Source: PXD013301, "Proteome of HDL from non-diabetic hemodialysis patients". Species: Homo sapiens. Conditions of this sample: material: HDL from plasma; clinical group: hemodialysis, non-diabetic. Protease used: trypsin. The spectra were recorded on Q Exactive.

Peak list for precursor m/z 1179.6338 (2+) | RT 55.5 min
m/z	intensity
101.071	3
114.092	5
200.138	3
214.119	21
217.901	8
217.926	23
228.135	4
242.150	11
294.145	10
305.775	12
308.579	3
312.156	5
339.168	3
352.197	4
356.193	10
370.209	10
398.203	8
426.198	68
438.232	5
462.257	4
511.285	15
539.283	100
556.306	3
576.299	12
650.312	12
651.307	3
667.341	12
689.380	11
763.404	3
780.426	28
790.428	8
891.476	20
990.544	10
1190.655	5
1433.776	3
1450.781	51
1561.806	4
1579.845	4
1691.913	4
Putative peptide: [Gln->pyro-Glu]-QTVNLQLQPYSLVTTLNSDLK
Assignment confidence: near certain, 99%
Modified residues: cyclisation to pyroglutamate on the N-terminus
Error: +2.2 ppm
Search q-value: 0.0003
From protein: Apolipoprotein B-100 (APOB, P04114)
Taxon: Homo sapiens
Ion assignments: 462.257 [y4]; 576.299 [y5]; 689.380 [y6]; 790.428 [y7]; 891.476 [y8]; 990.544 [y9]; 1190.655 [y11]; 1450.781 [y13]; 1691.913 [y15]; 312.156 [b3]; 426.198 [b4]; 539.283 [b5]; 667.341 [b6]; 780.426 [b7]; 1561.806 [y14-NH3]; 294.145 [b3-H2O]; 650.312 [b6-NH3]; 763.404 [b7-NH3]; 398.203 [a4]; 511.285 [a5]; 200.138 [int. NL-CO]; 214.119 [int. VN]; 228.135 [int. NL]; 242.150 [int. LQ]; 356.193 [int. NLQ]; 370.209 [int. QLQ]; 101.071 [imm. Q]